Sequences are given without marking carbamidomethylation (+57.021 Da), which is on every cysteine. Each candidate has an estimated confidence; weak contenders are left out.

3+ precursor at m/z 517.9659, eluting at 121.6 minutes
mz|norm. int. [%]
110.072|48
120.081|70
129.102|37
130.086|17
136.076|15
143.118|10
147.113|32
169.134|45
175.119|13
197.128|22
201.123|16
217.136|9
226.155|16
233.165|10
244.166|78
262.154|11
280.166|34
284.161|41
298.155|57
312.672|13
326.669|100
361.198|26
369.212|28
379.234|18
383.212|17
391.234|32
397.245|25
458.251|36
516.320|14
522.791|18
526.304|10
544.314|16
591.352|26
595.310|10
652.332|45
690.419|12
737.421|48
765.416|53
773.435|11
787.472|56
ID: RFGPHGIPVTVFPK (99%)
Chemical formula: C75H114N20O16
Monoisotopic mass: 1550.8722 Da
Protein match: PWWP domain-containing protein 2A (PWWP2A, Q96N64)
Species: Homo sapiens
Neutral mass: 1550.876 Da
Fragment ions:
147.113 y_1
244.166 y_2
391.234 y_3
591.352 y_5
690.419 y_6
787.472 y_7
361.198 b_3
458.251 b_4
595.310 b_5
298.155 b_5++
652.332 b_6
326.669 b_6++
765.416 b_7
383.212 b_7++
129.102 y_1-H2O
130.086 y_1-NH3
226.155 y_2-H2O
522.791 b_10-H2O++
737.421 a_7
169.134 internal-PV-CO
197.128 internal-PV
201.123 internal-VT
397.245 internal-PVTV
544.314 internal-PVTVF
110.072 imm. H
120.081 imm. F

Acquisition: Sample origin: Homo sapiens. Recorded for this sample: material: cell line; strain: JHOS4. The proteins were cleaved with trypsin. Fragmentation was carried out by HCD.